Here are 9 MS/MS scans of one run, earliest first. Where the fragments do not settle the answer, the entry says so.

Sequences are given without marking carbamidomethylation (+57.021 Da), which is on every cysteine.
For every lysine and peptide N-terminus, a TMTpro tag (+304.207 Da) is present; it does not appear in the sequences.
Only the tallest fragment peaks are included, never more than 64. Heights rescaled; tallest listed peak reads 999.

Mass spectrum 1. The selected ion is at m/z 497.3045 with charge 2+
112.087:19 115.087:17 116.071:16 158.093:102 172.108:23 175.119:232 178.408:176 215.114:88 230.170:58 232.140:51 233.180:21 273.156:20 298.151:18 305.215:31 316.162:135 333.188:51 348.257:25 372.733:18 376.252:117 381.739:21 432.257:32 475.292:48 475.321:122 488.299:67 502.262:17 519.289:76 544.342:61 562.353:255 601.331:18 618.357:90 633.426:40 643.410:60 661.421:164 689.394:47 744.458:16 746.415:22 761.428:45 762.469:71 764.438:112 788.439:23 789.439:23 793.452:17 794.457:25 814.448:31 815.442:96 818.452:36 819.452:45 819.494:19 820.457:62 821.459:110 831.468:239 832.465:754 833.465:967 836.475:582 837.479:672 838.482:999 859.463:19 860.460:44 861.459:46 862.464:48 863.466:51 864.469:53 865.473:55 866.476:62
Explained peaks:
b3: 562.353
y1: 175.119
b4: 661.421
y3-NH3: 316.162
b2: 475.321
b1: 376.252
y1-NH3: 158.093
y6: 618.357
y2-NH3: 215.114
y5: 519.289
b5: 762.469
precursor-H2O++: 488.299
b3-H2O: 544.342
b4-H2O: 643.410
y2: 232.140
y3: 333.188
a4: 633.426
y4: 432.257
intact tag: 305.215
a1: 348.257
b6: 819.494
immonium R-NH3: 112.087
y6-NH3: 601.331
y5-NH3: 502.262
b5-H2O: 744.458
Ranked matches: {"AVSVTGR": "high"}
Monoisotopic mass: 992.5939 Da; Precursor error: +0.5 ppm; Protein match: Transcription elongation factor SPT4 (SUPT4H1, P63272); Position in protein: 86-92; Organism: Homo sapiens; Residues whose order the peaks leave open: none

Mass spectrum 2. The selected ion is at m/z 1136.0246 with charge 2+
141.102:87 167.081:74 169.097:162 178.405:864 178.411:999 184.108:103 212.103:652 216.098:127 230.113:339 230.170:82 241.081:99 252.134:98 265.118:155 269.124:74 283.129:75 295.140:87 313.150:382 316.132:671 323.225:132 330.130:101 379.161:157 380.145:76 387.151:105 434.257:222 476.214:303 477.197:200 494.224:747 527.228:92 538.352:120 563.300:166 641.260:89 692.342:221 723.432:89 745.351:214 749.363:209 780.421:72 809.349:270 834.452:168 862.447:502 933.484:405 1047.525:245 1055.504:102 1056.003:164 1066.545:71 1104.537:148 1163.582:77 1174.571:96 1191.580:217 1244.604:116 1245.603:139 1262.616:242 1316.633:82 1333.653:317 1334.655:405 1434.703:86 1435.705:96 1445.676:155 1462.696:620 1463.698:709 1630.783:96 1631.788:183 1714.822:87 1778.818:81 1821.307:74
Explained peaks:
y4: 494.224
b12 iso1: 1463.698
int(PAM[Oxidation]): 316.132
int(PN): 212.103
b12: 1462.696
b5: 862.447
b11 iso1: 1334.655
b6: 933.484
int(PNT): 313.150
int(SAA): 230.113
b11: 1333.653
y4-H2O: 476.214
y7: 809.349
b7: 1047.525
b10: 1262.616
b1: 434.257
b3: 692.342
b9: 1191.580
y7-CH4SO: 745.351
b4: 749.363
y4-NH3: 477.197
b14 iso1: 1631.788
a5: 834.452
b2: 563.300
int(PA): 169.097
y3-H2O: 379.161
y2-H2O: 265.118
b12-NH3: 1445.676
b10-H2O iso1: 1245.603
int(NT): 216.098
b10-H2O: 1244.604
int(PN-CO): 184.108
a12 iso1: 1435.705
b14: 1630.783
int(PAM[Oxidation]PN): 527.228
y5: 641.260
int(PA-CO): 141.102
int(PNT-H2O): 295.140
a12: 1434.703
b11-NH3: 1316.633
a9: 1163.582
y3-NH3: 380.145
y2: 283.129
Ranked matches: {"EEEGLANGSAAEPAM[Oxidation]PNTY": "high"}
Monoisotopic mass: 2270.0333 Da; Precursor error: +0.6 ppm; Protein match: DNA replication licensing factor MCM2 (MCM2, P49736); Position in protein: 692-710; Organism: Homo sapiens; Residues whose order the peaks leave open: G8-S9, P13-A14, P16-N17, T18-Y19

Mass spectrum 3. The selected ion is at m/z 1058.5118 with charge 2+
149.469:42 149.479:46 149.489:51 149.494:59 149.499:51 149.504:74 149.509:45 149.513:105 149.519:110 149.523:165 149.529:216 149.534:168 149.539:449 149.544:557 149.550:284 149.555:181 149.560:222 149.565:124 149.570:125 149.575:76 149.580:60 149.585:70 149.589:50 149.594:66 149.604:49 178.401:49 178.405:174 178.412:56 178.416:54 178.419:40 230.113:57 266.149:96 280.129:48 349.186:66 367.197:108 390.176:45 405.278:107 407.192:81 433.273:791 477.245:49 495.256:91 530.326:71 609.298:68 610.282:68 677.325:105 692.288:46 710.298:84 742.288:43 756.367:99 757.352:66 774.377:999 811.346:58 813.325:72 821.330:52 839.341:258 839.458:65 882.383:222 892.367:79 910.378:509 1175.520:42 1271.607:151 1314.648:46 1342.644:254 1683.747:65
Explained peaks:
y7: 774.377
b1: 433.273
b10: 1342.644
b9: 1271.607
int(PPAT): 367.197
a1: 405.278
y6: 677.325
y7-H2O: 756.367
int(APP): 266.149
int(PPATQ): 495.256
int(PPPD): 407.192
b2: 530.326
int(PPATQN): 609.298
y7-NH3: 757.352
b5: 839.458
y16: 1683.747
y2: 280.129
a10: 1314.648
y3-H2O: 390.176
Ranked matches: {"QPPPDSSEEAPPATQNF": "fairly high"}
Monoisotopic mass: 2115.0081 Da; Precursor error: +0.4 ppm; Protein match: Serine/threonine-protein phosphatase 2A activator (PTPA, Q15257); Position in protein: 7-23; Organism: Homo sapiens; Residues whose order the peaks leave open: P3-D5, S6-E9, P12-Q15, N16-F17

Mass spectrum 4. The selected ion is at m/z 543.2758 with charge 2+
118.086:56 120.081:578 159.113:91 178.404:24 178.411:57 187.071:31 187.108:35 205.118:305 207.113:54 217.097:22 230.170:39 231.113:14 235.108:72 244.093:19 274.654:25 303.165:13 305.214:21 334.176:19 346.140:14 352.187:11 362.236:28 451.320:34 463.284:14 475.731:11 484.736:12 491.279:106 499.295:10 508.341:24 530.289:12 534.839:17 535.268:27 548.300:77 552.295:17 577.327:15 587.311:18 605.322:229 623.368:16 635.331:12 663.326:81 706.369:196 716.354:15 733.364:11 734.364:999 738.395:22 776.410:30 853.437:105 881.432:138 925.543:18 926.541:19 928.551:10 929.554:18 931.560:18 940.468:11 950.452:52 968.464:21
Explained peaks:
b5: 734.364
immonium F: 120.081
y2: 205.118
b4: 605.322
a5: 706.369
b6: 881.432
b2: 491.279
a6: 853.437
b3: 548.300
int(FS): 235.108
y1: 118.086
int(FS-CO): 207.113
b7-H2O: 950.452
y2-H2O: 187.108
int(EG): 187.071
b1: 362.236
int(FS-H2O): 217.097
intact tag: 305.214
b7: 968.464
int(EGG): 244.093
y3-H2O: 334.176
b4-H2O: 587.311
a4: 577.327
b5-H2O: 716.354
a2: 463.284
b3-H2O: 530.289
y3: 352.187
a7: 940.468
Ranked matches: {"GEGGEFSV": "high"}
Monoisotopic mass: 1084.5361 Da; Precursor error: +0.8 ppm; Protein match: SERPINE1 mRNA-binding protein 1 (SERBP1, Q8NC51); Position in protein: 146-153; Organism: Homo sapiens; Residues whose order the peaks leave open: none

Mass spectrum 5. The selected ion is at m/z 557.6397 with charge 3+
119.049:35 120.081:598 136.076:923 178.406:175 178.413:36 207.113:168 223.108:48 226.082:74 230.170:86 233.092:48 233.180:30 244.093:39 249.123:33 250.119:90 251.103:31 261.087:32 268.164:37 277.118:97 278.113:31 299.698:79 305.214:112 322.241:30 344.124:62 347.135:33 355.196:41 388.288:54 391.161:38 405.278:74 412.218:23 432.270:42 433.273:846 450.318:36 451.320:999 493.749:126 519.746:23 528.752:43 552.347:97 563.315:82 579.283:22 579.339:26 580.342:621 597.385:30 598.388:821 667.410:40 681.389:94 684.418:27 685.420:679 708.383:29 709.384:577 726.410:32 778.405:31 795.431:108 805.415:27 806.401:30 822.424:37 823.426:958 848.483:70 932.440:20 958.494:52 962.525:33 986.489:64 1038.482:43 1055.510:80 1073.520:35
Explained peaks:
y1: 451.320
b4: 823.426
immonium Y: 136.076
b1: 433.273
y2: 598.388
y3: 685.420
b2: 580.342
immonium F: 120.081
b3: 709.384
intact tag: 305.214
a4: 795.431
a2: 552.347
int(FE): 277.118
a3: 681.389
int(NY-CO): 250.119
b2-NH3: 563.315
b6-H2O: 1055.510
y2++: 299.698
int(EN-H2O): 226.082
a1: 405.278
y4: 848.483
b5: 986.489
a5: 958.494
int(YS-H2O): 233.092
int(YS-CO): 223.108
y3-H2O: 667.410
int(EN): 244.093
int(FEN): 391.161
b6: 1073.520
y5: 962.525
int(FE-CO): 249.123
int(YS): 251.103
int(NY): 278.113
b4-NH3: 806.401
b4-H2O: 805.415
Ranked matches: {"QFENYSFK": "high"}
Monoisotopic mass: 1669.8961 Da; Precursor error: +0.7 ppm; Protein match: Insulin-like growth factor 2 mRNA-binding protein 2 (IGF2BP2, Q9Y6M1); Position in protein: 144-151; Organism: Homo sapiens; Residues whose order the peaks leave open: none

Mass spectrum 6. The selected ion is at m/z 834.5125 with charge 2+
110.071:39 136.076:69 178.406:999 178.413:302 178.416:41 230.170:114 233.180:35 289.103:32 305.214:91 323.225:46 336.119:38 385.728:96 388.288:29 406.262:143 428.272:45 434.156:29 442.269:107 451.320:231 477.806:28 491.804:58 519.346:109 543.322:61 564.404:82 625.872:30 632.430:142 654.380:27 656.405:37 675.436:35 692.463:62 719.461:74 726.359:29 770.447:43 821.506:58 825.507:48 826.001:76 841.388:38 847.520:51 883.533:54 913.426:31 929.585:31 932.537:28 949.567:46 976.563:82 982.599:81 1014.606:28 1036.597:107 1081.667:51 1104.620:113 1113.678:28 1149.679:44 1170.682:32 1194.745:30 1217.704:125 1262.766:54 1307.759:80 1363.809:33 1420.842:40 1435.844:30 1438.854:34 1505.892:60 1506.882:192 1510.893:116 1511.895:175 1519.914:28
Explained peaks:
y1: 451.320
b1: 406.262
b3: 632.430
b8: 1217.704
b7: 1104.620
b2: 519.346
y6: 1036.597
int(LLSQ): 442.269
intact tag: 305.214
y2: 564.404
b6: 976.563
precursor-NH3++: 826.001
b4: 719.461
y3: 692.463
y4: 821.506
y8: 1262.766
b5: 847.520
precursor-H2O++: 825.507
y5: 949.567
y7: 1149.679
y3-NH3: 675.436
y5-NH3: 932.537
Ranked matches: {"TLLSQEQIK": "high"}
Monoisotopic mass: 1667.0115 Da; Precursor error: -0.6 ppm; Protein match: Eukaryotic translation initiation factor 3 subunit B (EIF3B, P55884); Position in protein: 710-718; Organism: Homo sapiens; Residues whose order the peaks leave open: none

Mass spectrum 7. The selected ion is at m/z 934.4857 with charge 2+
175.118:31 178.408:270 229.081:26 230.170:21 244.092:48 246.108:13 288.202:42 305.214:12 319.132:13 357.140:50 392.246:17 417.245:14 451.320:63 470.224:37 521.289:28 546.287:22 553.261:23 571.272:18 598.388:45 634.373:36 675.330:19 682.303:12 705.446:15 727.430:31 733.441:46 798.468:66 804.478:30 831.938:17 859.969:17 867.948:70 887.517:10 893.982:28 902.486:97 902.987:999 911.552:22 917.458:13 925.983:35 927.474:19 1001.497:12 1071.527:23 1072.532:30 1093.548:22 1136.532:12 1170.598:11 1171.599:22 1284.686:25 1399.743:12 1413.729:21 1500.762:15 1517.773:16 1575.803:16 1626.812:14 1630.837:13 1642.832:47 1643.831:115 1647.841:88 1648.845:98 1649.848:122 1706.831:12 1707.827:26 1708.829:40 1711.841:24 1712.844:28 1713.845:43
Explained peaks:
precursor-CH4SO++: 902.486
b4: 733.441
y2: 288.202
b3: 634.373
y1: 175.118
y9-CH4SO iso1: 1072.532
b5: 804.478
b2: 521.289
y9-CH4SO: 1071.527
y4: 546.287
y5: 675.330
b1: 392.246
a4: 705.446
y3: 417.245
y7: 917.458
intact tag: 305.214
y10-CH4SO: 1170.598
b6-CH4SO: 887.517
Ranked matches: {"SELVAM[Oxidation]LEEEELR": "fairly high"}
Monoisotopic mass: 1866.9569 Da; Precursor error: -0.0 ppm; Protein match: ADP-ribosylation factor-like protein 1 (ARL1, P40616); Position in protein: 105-117; Organism: Homo sapiens; Residues whose order the peaks leave open: L7-E8

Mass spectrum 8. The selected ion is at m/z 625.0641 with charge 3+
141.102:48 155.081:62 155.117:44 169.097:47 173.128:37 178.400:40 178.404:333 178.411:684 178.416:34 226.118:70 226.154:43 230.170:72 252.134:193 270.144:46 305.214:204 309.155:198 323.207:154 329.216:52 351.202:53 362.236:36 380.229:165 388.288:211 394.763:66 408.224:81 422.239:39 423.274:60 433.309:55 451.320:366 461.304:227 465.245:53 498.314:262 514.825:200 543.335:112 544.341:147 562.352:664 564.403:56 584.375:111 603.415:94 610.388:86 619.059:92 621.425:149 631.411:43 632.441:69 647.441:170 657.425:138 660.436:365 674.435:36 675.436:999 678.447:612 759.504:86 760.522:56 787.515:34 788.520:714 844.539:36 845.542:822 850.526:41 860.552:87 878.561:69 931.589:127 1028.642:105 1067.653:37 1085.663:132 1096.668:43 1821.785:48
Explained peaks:
y3: 675.436
y5: 845.542
y4: 788.520
y1: 451.320
intact tag: 305.214
b3++: 514.825
y3-H2O: 657.425
b4: 1085.663
b4++: 543.335
b3: 1028.642
precursor-H2O+++: 619.059
y4++: 394.763
y5++: 423.274
y2: 564.403
y1-H2O: 433.309
y3-H2O++: 329.216
b4-H2O: 1067.653
Ranked matches: {"KYQGLE[Dehydrated]IK": "fairly high"}
Monoisotopic mass: 1872.1655 Da; Precursor error: +2.7 ppm; Protein match: Targeting protein for Xklp2 (TPX2, Q9ULW0); Position in protein: 720-727; Organism: Homo sapiens; Residues whose order the peaks leave open: K1-Q3

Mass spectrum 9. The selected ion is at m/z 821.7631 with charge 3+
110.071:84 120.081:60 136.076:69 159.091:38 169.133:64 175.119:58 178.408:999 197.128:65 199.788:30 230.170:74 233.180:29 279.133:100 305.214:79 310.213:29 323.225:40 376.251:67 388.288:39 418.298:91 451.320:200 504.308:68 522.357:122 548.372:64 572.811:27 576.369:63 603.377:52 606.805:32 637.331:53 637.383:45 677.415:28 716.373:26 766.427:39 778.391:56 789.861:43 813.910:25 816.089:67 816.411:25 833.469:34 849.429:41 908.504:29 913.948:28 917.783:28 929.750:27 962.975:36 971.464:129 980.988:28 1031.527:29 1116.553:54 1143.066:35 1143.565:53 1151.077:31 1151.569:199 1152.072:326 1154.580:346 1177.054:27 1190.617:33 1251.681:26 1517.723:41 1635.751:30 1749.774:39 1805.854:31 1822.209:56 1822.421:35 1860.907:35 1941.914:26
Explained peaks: none made
Ranked matches: unidentified

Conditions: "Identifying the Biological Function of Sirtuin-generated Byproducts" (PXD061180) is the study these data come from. Sampled organism(s): Homo sapiens. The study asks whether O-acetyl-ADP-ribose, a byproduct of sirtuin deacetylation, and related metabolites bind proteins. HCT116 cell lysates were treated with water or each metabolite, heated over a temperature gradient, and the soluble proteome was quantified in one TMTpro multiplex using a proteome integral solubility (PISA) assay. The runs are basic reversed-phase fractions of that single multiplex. Sample details: strain: HCT116; material: cell lysate; extract: soluble fraction after 48-58 °C heat gradient; multiplexed treatments: water control, O-acetyl-ADP-ribose, ADP-ribose, nicotinamide, NAD, AMP (1 mM each). The protease used was trypsin. Spectra from Orbitrap Fusion Lumos, fragmentation method HCD.